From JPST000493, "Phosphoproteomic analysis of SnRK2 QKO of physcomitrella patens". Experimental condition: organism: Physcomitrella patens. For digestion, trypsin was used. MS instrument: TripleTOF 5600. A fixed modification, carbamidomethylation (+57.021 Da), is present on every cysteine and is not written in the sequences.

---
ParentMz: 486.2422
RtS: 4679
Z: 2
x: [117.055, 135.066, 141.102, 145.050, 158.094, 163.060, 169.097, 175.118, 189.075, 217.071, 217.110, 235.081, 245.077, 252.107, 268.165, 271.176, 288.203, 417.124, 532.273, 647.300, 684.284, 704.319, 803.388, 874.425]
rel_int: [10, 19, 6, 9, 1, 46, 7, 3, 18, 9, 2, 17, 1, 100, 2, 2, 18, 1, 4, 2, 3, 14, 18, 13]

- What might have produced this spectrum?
  PAAAEEDIR (confidence 99%)

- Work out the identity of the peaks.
  141.102 a2 | 158.094 y1-NH3 | 169.097 b2 | 175.118 y1 | 271.176 y2-NH3 | 288.203 y2 | 532.273 y4 | 684.284 b7 | 803.388 y7 | 874.425 y8

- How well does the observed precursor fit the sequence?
  The deviation from the calculated m/z of 486.2433 is -2.2 ppm.

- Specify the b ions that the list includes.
  b2 and b7.

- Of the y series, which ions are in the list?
  y1, y2, y4, y7 and y8.

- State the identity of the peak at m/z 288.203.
  That peak, m/z 288.203, is y2: the last 2 residues (IR), charge 1+.